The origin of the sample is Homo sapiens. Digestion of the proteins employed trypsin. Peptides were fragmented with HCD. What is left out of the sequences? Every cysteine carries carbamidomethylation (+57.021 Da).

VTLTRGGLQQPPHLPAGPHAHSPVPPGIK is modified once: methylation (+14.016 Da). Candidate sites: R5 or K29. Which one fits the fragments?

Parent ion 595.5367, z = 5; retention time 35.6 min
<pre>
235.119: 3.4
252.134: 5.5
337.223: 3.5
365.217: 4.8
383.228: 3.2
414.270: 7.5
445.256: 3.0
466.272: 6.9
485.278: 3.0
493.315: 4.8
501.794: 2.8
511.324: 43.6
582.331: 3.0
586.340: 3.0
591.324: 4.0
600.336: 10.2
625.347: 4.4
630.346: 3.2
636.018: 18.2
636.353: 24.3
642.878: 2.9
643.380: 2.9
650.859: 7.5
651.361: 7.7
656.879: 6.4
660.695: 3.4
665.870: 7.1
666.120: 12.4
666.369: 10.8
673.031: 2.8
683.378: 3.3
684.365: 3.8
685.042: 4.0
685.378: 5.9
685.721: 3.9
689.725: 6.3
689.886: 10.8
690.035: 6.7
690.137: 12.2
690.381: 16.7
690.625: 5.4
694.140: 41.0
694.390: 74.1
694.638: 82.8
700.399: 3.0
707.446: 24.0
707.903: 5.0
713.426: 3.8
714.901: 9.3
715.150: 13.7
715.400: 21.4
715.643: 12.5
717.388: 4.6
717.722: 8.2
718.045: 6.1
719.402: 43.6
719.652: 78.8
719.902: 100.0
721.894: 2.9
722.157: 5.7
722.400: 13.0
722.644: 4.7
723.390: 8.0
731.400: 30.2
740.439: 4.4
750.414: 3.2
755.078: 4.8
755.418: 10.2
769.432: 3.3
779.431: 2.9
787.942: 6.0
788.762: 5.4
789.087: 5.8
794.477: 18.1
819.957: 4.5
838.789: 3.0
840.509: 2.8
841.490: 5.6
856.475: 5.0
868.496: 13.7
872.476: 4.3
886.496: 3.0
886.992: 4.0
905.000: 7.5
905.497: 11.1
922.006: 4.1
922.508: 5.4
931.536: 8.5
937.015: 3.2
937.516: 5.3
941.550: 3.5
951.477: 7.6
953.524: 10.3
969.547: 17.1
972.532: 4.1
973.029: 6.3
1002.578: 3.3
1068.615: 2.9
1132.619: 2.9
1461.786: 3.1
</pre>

Site: R5. Peptide: VTLTR(+14.02)GGLQQPPHLPAGPHAHSPVPPGIK. There is a fit between y5 at 511.324, y7 at 707.446 and y15 2+ at 731.400 and R5, and none between y5 at 511.324, y7 at 707.446 and y15 2+ at 731.400 and K29.

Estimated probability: 0.99
Labelled peaks: internal PPG (252.134) | internal PPGI (365.217) | y4 (414.270) | internal PPHL (445.256) | y9 2+ (466.272) | y10 2+ (501.794) | y5 (511.324) | y19 3+ (636.018) | y19 3+ iso1 (636.353) | b13 2+ (700.399) | y7 (707.446) | y15-H2O 2+ (722.400) | y15 2+ (731.400) | y16-NH3 2+ (779.431) | y16 2+ (787.942) | b23 3+ (788.762) | y8 (794.477) | y17 2+ (856.475) | b26 3+ (886.496) | y18 2+ (905.000) | b27 3+ (905.497) | y9 (931.536) | y19 2+ (953.524) | y10 (1002.578) | b10 (1068.615) | y15 (1461.786)